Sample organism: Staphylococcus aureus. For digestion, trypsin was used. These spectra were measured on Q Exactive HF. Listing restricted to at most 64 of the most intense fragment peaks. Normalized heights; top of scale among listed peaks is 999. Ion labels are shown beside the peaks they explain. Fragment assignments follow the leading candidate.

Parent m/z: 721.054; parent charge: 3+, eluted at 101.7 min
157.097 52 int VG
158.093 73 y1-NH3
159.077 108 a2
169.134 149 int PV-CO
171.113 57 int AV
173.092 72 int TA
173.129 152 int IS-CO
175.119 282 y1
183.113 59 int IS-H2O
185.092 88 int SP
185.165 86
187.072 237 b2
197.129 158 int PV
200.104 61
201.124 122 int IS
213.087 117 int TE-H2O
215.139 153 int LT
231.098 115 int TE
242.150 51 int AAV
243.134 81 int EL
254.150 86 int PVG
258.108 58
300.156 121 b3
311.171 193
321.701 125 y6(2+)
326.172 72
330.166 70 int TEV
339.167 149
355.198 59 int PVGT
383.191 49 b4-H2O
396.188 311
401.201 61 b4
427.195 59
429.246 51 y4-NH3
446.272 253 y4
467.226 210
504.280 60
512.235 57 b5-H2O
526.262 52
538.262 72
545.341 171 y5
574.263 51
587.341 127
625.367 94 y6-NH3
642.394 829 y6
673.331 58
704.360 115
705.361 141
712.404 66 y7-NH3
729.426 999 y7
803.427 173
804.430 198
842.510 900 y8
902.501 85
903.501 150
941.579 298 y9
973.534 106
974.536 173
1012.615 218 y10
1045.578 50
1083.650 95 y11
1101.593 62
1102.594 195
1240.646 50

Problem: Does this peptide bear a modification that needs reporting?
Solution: Modifications to report: none.

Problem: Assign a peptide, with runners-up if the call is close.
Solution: GELTEVFGSGTAAVISPVGTLR
ID confidence: near certain, 99%

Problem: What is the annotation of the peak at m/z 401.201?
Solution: Ion: b4. m/z: 401.201. Corresponds to the first 4 residues (GELT), charge 1+.

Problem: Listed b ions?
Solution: b2, b3 and b4.

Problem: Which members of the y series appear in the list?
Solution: y1, y4, y5, y6, y7, y8, y9, y10 and y11.